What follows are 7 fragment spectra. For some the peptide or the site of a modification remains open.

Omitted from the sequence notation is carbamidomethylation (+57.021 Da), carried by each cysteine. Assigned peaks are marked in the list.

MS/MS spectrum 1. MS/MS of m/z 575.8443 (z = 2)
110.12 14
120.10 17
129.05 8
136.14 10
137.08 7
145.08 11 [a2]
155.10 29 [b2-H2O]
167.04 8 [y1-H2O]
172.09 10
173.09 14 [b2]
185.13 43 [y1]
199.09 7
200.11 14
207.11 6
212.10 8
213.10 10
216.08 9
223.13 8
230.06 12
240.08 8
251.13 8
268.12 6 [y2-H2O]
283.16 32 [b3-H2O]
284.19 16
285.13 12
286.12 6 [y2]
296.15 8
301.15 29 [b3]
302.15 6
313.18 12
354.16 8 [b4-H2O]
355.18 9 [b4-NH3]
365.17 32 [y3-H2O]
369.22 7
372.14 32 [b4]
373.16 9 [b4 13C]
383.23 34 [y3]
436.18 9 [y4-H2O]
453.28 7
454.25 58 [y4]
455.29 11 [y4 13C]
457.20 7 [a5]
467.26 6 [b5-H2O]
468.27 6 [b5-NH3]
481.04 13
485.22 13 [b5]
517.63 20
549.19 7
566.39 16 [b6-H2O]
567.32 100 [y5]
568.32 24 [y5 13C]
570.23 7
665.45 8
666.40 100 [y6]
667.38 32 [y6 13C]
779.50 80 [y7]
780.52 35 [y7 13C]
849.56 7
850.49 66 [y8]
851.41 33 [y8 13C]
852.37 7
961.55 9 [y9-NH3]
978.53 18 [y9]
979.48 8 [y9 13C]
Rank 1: ATQALVLAPTR[+10.0083]
Estimated probability: 0.99
Other candidates: none

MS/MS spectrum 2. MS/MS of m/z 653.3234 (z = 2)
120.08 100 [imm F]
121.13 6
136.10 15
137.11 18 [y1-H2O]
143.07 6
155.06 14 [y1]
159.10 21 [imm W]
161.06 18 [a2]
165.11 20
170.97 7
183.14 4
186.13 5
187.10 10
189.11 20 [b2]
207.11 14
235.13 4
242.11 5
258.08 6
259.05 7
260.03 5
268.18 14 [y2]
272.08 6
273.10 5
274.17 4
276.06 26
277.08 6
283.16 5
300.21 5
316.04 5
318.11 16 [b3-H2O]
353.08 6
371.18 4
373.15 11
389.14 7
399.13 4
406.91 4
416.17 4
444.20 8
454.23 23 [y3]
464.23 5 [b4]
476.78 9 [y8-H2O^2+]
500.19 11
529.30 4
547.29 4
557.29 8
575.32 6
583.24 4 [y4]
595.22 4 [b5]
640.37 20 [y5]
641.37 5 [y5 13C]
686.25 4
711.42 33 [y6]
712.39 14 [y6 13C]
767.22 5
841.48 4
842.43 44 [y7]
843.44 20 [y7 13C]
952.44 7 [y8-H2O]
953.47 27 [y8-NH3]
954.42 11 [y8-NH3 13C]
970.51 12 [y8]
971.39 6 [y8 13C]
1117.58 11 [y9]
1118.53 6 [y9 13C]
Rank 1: TSFQMAGEWLK[+8.0142]
Estimated probability: 0.99
Other candidates: none

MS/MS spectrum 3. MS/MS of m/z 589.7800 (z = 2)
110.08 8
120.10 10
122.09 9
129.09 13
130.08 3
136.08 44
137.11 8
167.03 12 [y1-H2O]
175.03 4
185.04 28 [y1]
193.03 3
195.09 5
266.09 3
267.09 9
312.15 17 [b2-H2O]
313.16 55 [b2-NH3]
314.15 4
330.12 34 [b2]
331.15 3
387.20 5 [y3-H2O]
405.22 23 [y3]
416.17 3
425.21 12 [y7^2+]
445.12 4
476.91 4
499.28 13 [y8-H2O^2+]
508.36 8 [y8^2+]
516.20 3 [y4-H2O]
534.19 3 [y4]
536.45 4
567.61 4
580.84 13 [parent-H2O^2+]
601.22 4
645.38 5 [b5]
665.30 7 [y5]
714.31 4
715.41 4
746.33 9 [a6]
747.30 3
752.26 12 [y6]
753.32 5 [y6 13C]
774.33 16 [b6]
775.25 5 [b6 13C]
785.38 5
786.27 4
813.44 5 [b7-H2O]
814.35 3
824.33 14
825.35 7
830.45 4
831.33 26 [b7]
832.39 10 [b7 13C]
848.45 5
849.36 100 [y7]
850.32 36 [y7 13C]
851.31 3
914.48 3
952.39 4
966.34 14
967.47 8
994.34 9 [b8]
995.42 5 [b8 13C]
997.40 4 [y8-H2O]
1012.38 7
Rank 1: YR[+10.0083]PSMEGYR[+10.0083]
Estimated probability: 0.99
Other candidates: none

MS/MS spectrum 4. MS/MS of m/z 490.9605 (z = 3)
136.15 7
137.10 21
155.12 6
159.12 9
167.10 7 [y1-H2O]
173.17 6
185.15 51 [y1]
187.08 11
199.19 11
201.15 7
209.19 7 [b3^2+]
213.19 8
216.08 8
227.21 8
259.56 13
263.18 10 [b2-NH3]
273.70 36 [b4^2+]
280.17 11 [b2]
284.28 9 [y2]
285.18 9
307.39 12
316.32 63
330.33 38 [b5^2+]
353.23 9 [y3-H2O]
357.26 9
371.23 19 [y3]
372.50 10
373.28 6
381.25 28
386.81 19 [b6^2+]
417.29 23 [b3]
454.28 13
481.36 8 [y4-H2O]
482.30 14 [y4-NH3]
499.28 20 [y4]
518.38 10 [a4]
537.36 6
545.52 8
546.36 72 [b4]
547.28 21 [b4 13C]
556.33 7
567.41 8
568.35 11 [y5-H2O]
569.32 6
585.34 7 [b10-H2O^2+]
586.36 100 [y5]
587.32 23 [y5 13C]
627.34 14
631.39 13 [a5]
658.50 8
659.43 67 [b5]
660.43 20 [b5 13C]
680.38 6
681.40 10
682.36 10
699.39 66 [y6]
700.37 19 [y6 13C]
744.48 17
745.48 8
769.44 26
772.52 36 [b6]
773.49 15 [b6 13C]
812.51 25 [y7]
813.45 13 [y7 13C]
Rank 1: LR[+10.0083]HEILLSQSVR[+10.0083]
Estimated probability: 0.99
Other candidates: none

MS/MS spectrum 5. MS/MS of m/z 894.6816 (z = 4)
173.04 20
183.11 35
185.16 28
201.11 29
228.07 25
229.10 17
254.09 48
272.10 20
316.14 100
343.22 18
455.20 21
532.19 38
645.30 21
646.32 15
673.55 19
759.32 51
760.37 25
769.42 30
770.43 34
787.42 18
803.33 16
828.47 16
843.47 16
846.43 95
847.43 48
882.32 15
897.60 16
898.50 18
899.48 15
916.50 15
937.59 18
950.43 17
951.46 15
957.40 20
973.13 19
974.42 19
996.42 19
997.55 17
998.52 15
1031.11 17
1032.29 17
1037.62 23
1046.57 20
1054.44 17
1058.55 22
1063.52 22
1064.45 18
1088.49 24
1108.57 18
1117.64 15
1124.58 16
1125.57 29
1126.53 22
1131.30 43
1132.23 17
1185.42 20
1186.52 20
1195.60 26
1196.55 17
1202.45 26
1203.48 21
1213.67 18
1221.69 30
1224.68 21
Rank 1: unknown

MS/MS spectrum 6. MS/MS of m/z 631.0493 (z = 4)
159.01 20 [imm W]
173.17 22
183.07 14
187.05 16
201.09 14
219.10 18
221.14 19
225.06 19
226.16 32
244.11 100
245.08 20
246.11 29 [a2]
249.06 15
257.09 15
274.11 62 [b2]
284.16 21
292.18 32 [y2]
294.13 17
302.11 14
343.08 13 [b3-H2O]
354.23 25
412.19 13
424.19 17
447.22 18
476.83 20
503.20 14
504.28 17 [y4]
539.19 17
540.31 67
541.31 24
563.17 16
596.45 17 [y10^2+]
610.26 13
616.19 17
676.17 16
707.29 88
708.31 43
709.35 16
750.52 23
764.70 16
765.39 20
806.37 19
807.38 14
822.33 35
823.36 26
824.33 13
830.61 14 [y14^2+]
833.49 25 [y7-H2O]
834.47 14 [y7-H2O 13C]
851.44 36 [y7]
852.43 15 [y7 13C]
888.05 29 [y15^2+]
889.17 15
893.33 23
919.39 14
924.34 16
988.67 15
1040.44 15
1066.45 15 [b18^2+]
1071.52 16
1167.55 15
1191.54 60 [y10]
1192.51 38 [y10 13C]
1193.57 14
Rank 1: ICSWSLDMLSHPQDSMELVHK[+8.0142]
Estimated probability: 0.99
Other candidates: none

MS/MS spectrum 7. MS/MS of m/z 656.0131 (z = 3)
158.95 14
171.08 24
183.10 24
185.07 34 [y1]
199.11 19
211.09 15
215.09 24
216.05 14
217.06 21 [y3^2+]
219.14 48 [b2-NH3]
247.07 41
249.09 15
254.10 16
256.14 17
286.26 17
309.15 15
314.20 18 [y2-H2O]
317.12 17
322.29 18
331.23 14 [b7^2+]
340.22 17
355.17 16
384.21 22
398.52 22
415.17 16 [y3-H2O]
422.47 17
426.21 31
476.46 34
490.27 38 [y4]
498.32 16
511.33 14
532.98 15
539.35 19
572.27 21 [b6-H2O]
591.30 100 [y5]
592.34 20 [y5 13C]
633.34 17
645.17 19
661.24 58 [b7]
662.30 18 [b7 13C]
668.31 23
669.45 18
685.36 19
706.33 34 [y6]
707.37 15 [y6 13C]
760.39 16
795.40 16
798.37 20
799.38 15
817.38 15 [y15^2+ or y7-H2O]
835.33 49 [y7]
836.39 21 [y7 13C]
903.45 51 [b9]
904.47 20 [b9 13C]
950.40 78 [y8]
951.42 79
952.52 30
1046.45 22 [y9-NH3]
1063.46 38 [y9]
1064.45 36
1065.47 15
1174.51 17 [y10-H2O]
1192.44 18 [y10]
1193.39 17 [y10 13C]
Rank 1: K[+8.0142]VPGVTAIELDEDTGTFR[+10.0083]
Estimated probability: 0.99
Other candidates: none

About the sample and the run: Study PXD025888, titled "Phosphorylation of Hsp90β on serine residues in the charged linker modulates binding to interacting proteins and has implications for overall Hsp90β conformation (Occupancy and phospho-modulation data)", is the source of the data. The analysed material came from Homo sapiens. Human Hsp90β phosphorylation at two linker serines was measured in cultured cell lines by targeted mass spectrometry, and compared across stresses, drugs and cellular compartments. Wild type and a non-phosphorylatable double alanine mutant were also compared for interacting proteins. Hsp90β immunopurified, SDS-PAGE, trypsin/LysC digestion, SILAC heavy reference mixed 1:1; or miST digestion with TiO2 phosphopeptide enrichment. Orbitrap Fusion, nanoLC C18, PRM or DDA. Tandem mass spectra were obtained on Orbitrap Fusion. Expect fragment mass errors of up to 0.5 m/z.